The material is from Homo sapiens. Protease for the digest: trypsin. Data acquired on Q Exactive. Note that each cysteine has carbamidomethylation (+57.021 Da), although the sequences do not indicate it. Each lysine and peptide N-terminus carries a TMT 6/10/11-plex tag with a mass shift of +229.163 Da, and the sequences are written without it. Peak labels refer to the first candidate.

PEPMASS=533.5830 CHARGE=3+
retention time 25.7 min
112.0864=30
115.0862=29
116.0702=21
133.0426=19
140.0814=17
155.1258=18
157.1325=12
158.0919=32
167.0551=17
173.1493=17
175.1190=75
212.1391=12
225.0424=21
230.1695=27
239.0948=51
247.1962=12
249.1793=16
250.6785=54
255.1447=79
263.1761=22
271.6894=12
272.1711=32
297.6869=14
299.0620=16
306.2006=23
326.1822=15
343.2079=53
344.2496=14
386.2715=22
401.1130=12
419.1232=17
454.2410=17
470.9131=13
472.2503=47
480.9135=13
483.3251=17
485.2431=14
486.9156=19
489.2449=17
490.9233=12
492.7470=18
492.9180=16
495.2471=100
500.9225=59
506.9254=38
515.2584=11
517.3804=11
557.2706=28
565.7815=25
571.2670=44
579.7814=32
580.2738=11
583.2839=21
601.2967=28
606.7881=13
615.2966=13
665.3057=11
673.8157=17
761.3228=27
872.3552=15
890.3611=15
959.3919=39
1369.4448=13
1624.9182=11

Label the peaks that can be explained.
112.0864 R-NH3 immonium | 133.0426 C(cam) immonium | 158.0919 y1-NH3 | 175.1190 y1 | 230.1695 intact tag | 255.1447 y2-NH3 | 263.1761 b2-NH3(2+) | 271.6894 b2(2+) | 272.1711 y2 | 306.2006 b3-H3PO4(2+) | 326.1822 y3-NH3 | 343.2079 y3 | 386.2715 b1 | 401.1130 int. ECE-H2O | 419.1232 int. ECE | 454.2410 y4-H2O | 472.2503 y4 | 500.9225 p-H3PO4(3+) | 515.2584 b6-H3PO4(2+) | 579.7814 b7-H3PO4(2+) | 583.2839 y5-H2O | 601.2967 y5 | 615.2966 b8-H3PO4(2+) | 761.3228 y6 | 872.3552 y7-H2O | 890.3611 y7 | 959.3919 y8-H3PO4

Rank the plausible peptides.
RRS(+79.97)ECEEAPR
Posterior probability: 99%

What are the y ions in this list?
y1, y2, y3, y4, y5, y6 and y7.

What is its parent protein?
Lysine-specific demethylase 2B (KDM2B, Q8NHM5), residues 766 to 775.